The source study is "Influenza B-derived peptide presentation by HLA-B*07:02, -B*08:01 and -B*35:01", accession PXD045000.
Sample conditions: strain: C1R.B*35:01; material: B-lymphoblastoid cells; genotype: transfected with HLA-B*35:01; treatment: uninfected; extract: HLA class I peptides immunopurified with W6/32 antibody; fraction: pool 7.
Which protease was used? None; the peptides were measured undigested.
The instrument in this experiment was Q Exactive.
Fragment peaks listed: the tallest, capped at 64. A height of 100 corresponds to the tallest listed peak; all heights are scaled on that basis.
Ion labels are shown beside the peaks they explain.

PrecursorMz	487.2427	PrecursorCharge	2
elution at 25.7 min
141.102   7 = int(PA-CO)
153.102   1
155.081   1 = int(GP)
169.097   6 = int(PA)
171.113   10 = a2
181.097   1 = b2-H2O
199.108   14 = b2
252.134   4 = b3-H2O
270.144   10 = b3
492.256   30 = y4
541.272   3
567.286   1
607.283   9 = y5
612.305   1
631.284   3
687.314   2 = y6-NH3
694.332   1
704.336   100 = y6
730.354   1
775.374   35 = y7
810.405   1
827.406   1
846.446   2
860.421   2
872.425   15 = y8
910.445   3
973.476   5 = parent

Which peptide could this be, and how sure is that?
TPAPDGPRY 0.99

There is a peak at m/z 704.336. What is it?
Peak m/z 704.336 -> y6: the last 6 residues (PDGPRY), charge 1+.

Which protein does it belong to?
Patatin-like phospholipase domain-containing protein 6 (PNPLA6, Q8IY17), residues 88 to 96.

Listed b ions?
b2 and b3.

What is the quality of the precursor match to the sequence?
Calculated m/z 487.2405 implies an error of +4.5 ppm.